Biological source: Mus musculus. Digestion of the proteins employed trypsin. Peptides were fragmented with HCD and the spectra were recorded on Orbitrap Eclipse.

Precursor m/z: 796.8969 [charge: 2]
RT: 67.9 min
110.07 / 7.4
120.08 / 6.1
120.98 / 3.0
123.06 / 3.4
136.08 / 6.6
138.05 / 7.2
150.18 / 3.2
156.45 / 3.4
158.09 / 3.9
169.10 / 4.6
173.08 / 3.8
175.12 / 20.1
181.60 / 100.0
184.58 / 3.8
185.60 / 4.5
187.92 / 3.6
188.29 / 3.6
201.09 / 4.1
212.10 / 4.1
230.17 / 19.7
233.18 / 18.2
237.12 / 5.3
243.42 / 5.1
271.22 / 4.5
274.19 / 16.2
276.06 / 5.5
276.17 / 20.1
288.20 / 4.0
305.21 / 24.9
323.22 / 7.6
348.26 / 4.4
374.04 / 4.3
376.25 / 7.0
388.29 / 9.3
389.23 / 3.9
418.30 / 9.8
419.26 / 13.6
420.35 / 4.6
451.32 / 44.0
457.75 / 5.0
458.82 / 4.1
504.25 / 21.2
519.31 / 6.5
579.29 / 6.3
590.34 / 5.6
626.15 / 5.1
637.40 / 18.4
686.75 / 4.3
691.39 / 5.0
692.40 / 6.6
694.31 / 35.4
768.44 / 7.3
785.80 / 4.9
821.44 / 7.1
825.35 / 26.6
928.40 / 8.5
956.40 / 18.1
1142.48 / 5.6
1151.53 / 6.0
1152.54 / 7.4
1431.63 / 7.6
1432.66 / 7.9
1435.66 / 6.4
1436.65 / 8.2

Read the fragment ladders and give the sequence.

Precursor neutral mass is 1591.779 Da (m/z 796.8969, charge state 2+).

y series, read from the C-terminus, starting from water plus a proton (19.018):
y1 451.32: +432.30 = K(+304.21)
y2 637.40: +186.08 = W
y3 768.44: +131.04 = M
From the final y ion to the whole peptide (MH+): 824.35 = an unassigned stretch

Start at 1.007 (a proton) and follow the b series from the N-terminus:
b1 419.26: +418.25 = N with the terminal +304.21
b2 579.29: +160.03 = C(+57.02)
b3 694.31: +115.02 = D
b4 825.35: +131.04 = M
b5 956.40: +131.05 = M
b6 1142.48: +186.08 = W
From the end of the b ladder to the whole peptide (MH+, less water): 432.30 = K(+304.21)

This spectrum was matched to (tmtpro)-NC(cam)DMMWK(tmtpro), which has a computed mass of 1591.781 Da.

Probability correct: 99%
Fragment matches:
ion	m/z
y1+	451.32
y2+	637.40
y3+	768.44
b1+	419.26
b2+	579.29
b3+	694.31
b4+	825.35
b5+	956.40
b6+	1142.48
a5+	928.40
cleaved tag	305.21